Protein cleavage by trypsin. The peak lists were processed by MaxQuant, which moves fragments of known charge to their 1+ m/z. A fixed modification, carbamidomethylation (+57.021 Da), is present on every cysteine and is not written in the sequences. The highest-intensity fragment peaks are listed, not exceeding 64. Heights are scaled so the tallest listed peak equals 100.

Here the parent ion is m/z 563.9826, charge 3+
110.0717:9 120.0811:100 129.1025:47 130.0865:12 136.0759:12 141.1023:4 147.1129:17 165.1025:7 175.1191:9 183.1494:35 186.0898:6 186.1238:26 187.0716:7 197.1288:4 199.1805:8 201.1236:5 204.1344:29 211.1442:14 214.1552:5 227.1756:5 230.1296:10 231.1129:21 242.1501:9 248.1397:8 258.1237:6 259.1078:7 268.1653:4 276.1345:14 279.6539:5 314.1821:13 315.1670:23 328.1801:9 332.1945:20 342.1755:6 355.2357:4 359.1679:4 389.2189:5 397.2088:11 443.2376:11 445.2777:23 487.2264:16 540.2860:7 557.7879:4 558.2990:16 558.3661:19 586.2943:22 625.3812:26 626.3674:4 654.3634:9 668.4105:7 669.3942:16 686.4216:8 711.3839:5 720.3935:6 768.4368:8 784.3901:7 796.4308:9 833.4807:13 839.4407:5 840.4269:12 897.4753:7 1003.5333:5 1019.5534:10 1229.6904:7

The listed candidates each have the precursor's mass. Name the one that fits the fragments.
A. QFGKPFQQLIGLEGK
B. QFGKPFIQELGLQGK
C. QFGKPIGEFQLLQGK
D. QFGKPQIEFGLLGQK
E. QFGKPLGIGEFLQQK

C, sequence QFGKPIGEFQLLQGK.

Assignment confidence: 99%
Annotated peaks:
imm(F) 120.08
y1-H2O 129.10
internal PI-CO 183.15
y2 204.13
y2-H2O 186.12
y4 445.28
y3-NH3 315.17
y3 332.19
y5 558.37
y1 147.11
y6-NH3 669.39
b5 558.30
b2 276.13
internal PI 211.14
y7 833.48
y3-H2O 314.18
b8-NH3 840.43
y1-NH3 130.09
internal PIGE 397.21
b4-H2O 443.24
y9 1019.55
internal QL 242.15
b6-NH3 654.36
y6 686.42
internal LL-CO 199.18
a2 248.14
b2-NH3 259.11
internal GE 187.07
y11 1229.69
b2-H2O 258.12
internal LL 227.18
b8-H2O 839.44
b7-NH3 711.38
internal QL-CO 214.16
internal FQL 389.22
b5++ 279.65
internal QLL 355.24
b10-H2O++ 557.79
internal PIG 268.17